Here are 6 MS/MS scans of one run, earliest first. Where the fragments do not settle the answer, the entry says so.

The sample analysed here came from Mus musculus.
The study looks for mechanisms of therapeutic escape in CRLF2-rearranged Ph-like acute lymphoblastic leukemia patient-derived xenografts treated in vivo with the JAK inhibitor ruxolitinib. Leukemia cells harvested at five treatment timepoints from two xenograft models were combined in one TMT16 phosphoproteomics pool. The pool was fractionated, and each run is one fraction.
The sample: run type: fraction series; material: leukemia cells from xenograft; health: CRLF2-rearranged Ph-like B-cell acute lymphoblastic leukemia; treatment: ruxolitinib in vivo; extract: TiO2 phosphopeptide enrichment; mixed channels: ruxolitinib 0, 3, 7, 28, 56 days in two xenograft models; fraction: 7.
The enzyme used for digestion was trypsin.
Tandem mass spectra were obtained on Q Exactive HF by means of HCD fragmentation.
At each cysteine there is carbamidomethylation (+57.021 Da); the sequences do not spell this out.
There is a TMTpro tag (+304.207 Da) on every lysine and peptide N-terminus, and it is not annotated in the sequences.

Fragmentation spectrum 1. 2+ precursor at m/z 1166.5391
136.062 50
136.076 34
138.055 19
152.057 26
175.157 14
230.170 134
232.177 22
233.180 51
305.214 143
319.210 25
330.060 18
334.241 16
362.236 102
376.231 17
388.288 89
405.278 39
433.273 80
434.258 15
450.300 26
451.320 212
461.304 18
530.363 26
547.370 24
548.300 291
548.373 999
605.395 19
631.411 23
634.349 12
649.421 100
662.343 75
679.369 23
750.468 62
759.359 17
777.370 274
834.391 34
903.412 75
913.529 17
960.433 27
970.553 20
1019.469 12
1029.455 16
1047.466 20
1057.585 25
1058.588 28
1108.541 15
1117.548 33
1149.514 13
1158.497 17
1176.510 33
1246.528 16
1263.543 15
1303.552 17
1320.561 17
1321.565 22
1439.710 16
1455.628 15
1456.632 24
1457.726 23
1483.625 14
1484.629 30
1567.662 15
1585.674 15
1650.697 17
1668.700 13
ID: GADNDGS[Phospho]GSESGYTTPK via the M+1 peak (likely); GADNDGSGS[Phospho]ESGYTTPK via the M+1 peak (long shot)
What each peak is (best match):
451.320	y1
548.373	y2
649.421	y3
750.468	y4
913.529	y5
970.553	y6
1057.585	y7
362.236	b1
433.273	b2
548.300	b3
662.343	b4
777.370	b5
834.391	b6
530.363	y2-H2O
631.411	y3-H2O
759.359	b5-H2O
903.412	b7-H3PO4
960.433	b8-H3PO4
1047.466	b9-H3PO4
1176.510	b10-H3PO4
1263.543	b11-H3PO4
1320.561	b12-H3PO4
1483.625	b13-H3PO4
334.241	a1
405.278	a2
634.349	a4
136.076	Imm-Y
305.214	intact tag
1058.588	y7 13C
1321.565	b12-H3PO4 13C
1484.629	b13-H3PO4 13C

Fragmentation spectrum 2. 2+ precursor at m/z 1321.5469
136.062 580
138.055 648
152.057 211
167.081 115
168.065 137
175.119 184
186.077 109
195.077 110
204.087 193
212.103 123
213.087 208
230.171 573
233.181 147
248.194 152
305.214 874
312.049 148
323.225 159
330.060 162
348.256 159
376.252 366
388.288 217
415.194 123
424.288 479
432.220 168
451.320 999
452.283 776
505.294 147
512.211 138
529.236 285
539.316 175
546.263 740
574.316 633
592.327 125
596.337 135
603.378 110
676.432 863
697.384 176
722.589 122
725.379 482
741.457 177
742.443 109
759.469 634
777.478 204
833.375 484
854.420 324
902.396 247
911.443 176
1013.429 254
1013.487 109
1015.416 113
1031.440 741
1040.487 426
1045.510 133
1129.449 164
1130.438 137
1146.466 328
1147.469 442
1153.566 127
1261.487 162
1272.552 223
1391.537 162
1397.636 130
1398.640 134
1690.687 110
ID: FSGEEGEIEDDES[Phospho]GTENREE (toss-up); FSGEEGEIEDDESGT[Phospho]ENREE (long shot)
What each peak is (best match):
452.283	b1
539.316	b2
596.337	b3
725.379	b4
854.420	b5
911.443	b6
1040.487	b7
1153.566	b8
1397.636	b10
415.194	y3-H2O
529.236	y4-H2O
424.288	a1
697.384	a4
1272.552	precursor-H3PO4++
305.214	intact tag
1398.640	b10 13C

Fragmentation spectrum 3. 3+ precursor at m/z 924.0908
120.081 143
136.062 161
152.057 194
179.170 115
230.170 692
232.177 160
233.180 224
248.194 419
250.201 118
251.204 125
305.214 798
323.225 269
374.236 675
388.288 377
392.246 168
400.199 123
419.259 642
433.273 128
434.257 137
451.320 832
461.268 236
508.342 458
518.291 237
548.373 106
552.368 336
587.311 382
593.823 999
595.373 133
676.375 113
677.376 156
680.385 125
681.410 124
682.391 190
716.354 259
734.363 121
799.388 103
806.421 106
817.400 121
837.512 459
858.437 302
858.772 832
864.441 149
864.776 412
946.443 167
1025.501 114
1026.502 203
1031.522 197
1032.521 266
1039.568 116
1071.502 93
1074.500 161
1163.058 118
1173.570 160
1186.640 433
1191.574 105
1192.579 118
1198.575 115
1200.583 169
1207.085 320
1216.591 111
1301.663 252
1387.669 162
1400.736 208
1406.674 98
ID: SS[Phospho]GSET[Phospho]EQVVDFSDRETK via the M+1 peak (toss-up); S[Phospho]SGSET[Phospho]EQVVDFSDRETK via the M+1 peak (long shot); SSGS[Phospho]ET[Phospho]EQVVDFSDRETK via the M+1 peak (long shot); SS[Phospho]GS[Phospho]ETEQVVDFSDRETK via the M+1 peak (long shot)
What each peak is (best match):
451.320	y1
552.368	y2
681.410	y3
837.512	y4
419.259	y4++
1039.568	y6
1186.640	y7
593.823	y7++
1301.663	y8
1400.736	y9
392.246	b1
461.268	b2-H3PO4
518.291	b3-H3PO4
734.363	b5-H3PO4
120.081	Imm-F
305.214	intact tag

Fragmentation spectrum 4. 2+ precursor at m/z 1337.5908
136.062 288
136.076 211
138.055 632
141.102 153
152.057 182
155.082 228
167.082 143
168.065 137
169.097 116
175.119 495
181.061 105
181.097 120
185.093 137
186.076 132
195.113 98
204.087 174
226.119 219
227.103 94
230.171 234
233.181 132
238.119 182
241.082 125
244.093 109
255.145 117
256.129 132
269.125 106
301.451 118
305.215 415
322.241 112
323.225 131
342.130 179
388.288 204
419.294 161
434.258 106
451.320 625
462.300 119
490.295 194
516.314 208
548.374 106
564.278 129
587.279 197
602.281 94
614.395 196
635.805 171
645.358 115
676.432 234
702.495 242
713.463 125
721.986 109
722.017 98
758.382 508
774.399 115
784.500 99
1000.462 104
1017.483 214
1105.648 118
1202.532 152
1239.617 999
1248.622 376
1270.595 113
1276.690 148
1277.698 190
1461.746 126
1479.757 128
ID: RGLVAAYS[Phospho]GDS[Phospho]DNEEELVER via the M+1 peak (very likely)
What each peak is:
175.119	y1
516.314	y4
645.358	y5
774.399	y6
1017.483	y8
1000.462	y8-NH3
614.395	b3-NH3
713.463	b4-NH3
784.500	b5-NH3
1276.690	b10-H3PO4
136.076	Imm-Y
305.215	intact tag
1277.698	b10-H3PO4 13C

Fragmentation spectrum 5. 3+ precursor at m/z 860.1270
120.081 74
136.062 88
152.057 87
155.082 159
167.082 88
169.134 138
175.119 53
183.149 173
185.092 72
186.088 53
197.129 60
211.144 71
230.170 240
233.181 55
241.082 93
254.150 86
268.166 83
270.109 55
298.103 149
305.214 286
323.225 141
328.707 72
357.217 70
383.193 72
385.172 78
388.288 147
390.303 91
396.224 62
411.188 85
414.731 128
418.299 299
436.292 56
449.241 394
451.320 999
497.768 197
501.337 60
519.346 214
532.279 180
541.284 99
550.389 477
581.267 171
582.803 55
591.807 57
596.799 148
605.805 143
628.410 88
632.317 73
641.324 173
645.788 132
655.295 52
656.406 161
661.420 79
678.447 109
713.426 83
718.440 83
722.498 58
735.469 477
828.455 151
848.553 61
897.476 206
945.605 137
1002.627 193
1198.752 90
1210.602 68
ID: LTHGDS[Phospho]PSEAPVGPLGQVK via the M+1 peak (near certain)
What each peak is:
451.320	y1
550.389	y2
678.447	y3
735.469	y4
848.553	y5
945.605	y6
1002.627	y7
1198.752	y9
418.299	b1
519.346	b2
656.406	b3
328.707	b3++
713.426	b4
357.217	b4++
828.455	b5
414.731	b5++
661.420	y3-NH3
718.440	y4-NH3
501.337	b2-H2O
897.476	b6-H3PO4
449.241	b6-H3PO4++
497.768	b7-H3PO4++
541.284	b8-H3PO4++
581.267	b8-H2O++
1210.602	b9-H3PO4
605.805	b9-H3PO4++
645.788	b9-H2O++
641.324	b10-H3PO4++
390.303	a1
628.410	a3
155.082	int GP
167.082	int PS-H2O
169.134	int PV-CO
183.149	int PL-CO
185.092	int PS
186.088	int GQ
197.129	int PV
211.144	int PL
254.150	int PVG
268.166	int APV
385.172	int PSEA
396.224	int PLGQ
305.214	intact tag

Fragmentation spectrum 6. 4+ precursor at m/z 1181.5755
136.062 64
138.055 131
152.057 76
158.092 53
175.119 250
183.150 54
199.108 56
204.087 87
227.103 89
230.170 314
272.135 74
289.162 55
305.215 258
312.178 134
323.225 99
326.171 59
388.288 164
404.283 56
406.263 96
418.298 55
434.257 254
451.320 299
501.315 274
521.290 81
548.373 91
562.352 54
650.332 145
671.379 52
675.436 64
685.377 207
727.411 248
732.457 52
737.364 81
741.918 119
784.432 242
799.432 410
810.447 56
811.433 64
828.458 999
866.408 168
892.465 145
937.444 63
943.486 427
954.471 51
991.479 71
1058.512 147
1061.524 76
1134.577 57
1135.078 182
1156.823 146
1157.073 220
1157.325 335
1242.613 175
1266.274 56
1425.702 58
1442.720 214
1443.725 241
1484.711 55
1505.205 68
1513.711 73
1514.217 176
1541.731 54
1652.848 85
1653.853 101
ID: ESESEAKLDGETAS[Phospho]DSESRAETAPLPTSVDDTPEVLNR via the M+2 peak (toss-up); ESESEAKLDGET[Phospho]ASDSESRAETAPLPTSVDDTPEVLNR via the M+2 peak (long shot)
What each peak is (best match):
175.119	y1
289.162	y2
501.315	y4
727.411	y6
828.458	y7
943.486	y8
1058.512	y9
1442.720	y13
1652.848	y15
1134.577	y21++
1242.613	y23++
434.257	b1
521.290	b2
650.332	b3
737.364	b4
866.408	b5
937.444	b6
685.377	b7++
741.918	b8++
799.432	b9++
892.465	b11++
158.092	y1-NH3
272.135	y2-NH3
810.447	y7-H2O
811.433	y7-NH3
1513.711	y29-H3PO4++
406.263	a1
199.108	int PT
227.103	int PE
326.171	int PEV
732.457	int AKLD
305.215	intact tag
1135.078	y21++ 13C
1443.725	y13 13C
1514.217	y29-H3PO4++ 13C
1653.853	y15 13C